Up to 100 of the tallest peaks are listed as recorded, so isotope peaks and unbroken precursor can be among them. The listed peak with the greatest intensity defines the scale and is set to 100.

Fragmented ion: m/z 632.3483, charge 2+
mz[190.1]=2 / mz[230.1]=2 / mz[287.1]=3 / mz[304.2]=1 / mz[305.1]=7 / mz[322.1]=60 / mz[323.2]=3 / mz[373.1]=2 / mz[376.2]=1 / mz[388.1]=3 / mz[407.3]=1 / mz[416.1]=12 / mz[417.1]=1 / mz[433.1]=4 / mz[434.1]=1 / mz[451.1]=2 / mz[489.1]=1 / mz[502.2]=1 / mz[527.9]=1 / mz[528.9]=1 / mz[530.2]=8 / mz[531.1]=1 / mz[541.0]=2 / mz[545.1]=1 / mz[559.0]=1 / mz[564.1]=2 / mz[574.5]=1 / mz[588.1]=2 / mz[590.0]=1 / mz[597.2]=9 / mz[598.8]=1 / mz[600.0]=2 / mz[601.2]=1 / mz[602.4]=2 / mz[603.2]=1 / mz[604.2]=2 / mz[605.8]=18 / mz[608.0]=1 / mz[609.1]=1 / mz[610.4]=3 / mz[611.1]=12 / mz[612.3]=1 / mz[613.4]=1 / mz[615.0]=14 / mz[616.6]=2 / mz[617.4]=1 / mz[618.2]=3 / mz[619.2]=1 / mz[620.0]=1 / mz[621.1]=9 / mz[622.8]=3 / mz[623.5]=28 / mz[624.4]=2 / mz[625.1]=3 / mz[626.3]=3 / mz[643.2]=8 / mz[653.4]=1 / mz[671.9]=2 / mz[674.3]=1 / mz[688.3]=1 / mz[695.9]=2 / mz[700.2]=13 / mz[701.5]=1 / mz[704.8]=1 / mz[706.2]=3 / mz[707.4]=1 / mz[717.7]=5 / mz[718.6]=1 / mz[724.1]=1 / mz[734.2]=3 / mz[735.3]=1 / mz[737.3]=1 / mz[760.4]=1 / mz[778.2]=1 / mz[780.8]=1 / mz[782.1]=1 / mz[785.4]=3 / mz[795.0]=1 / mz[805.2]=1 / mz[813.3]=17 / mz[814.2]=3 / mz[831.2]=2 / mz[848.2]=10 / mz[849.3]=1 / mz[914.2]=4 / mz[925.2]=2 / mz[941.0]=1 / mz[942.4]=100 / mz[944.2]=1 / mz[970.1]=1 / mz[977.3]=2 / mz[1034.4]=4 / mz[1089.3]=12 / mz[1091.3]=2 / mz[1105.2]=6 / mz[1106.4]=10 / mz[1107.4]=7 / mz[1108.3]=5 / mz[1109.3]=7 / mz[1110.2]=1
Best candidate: [TMT6plex]-GENLGLEFR, probability 0.99
Molecular formula: C53[13C]4H91N14[15N]O17
Matched intensity: 62%
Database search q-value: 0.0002
Taxon: Mus musculus
Order not shown by the fragments: none
Peak assignments:
287.1	b1
305.1	y2-NH3
322.1	y2
388.1	a2
416.1	b2
417.1	b2 isotope
433.1	y3-H2O
530.2	b3
531.1	b3 isotope
604.2	y5-NH3
621.1	y5
623.5	precursor-H2O 2+
625.1	b4-H2O
626.3	b4-NH3
643.2	b4
700.2	b5
734.2	y6
735.3	y6 isotope
785.4	a6
813.3	b6
814.2	b6 isotope
848.2	y7
849.3	y7 isotope
942.4	b7
1089.3	b8

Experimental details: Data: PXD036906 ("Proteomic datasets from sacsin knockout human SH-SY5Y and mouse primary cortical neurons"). This sample is of Mus musculus origin. Protein digestion was performed with trypsin. The method of fragmentation was CID. Low-resolution MS/MS; allow 0.5 m/z on fragment masses.